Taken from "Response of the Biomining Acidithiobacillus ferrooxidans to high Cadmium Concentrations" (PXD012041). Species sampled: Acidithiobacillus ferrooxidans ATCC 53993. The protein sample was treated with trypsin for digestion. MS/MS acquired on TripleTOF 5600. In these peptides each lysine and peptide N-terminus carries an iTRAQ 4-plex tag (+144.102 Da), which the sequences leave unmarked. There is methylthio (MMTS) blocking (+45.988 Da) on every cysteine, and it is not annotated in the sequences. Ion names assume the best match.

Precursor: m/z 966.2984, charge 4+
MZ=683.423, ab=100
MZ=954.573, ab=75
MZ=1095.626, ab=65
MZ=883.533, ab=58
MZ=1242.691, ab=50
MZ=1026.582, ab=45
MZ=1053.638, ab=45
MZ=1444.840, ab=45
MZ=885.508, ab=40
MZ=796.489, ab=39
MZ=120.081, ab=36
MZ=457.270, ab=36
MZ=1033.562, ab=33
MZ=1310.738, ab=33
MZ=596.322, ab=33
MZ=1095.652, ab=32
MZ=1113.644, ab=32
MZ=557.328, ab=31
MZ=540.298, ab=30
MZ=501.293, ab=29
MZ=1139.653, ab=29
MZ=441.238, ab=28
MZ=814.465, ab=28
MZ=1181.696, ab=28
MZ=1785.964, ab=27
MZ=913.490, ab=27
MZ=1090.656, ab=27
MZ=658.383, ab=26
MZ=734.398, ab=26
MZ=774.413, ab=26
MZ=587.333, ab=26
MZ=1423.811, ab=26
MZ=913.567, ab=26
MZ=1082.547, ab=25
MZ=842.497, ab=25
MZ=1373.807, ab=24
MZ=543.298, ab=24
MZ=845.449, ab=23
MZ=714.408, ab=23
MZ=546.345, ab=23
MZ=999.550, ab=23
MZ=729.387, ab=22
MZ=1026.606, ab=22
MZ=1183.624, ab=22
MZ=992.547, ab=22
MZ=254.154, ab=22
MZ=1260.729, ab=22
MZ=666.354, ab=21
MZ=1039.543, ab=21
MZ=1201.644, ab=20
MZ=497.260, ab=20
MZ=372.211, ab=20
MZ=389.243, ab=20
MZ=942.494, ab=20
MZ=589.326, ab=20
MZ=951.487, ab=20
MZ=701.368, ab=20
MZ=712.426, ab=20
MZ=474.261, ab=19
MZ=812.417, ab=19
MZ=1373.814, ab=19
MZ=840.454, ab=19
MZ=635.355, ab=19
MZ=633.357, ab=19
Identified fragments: imm(F) = 120.081, b7²⁺ = 457.270, int(PLTEV) = 540.298, b2 = 546.345, b9²⁺ = 557.328, y7 = 683.423, y14²⁺ = 712.426, b12-NH3²⁺ = 714.408, y8 = 796.489, b6 = 842.497, y9 = 883.533, y10 = 954.573, b8 = 1026.606, y11 = 1053.638, b9-H2O = 1095.652, b9 = 1113.644, y12 = 1181.696, b10-H2O = 1242.691, b10 = 1260.729, y13 = 1310.738, b11 = 1373.807, y14 = 1423.811, b12 = 1444.840
Leading candidate: EKPAGAALSFIAVDQPLTEVLLEQVASLPGVLAAR (0.90)
Mods: only the fixed ones
Molecular formula: C170[13C]6H293N43[15N]2O51
Calculated monoisotopic mass: 3861.1859 Da
Error: -5.5 ppm
Explained intensity: 45%
Bond coverage: 16 of 34
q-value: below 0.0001
Protein match: D-3-phosphoglycerate dehydrogenase (DN052_02495, A0A2W1K4Z2)
Location: 489-523
Organism: Acidithiobacillus ferrooxidans
Neutral mass: 3861.164 Da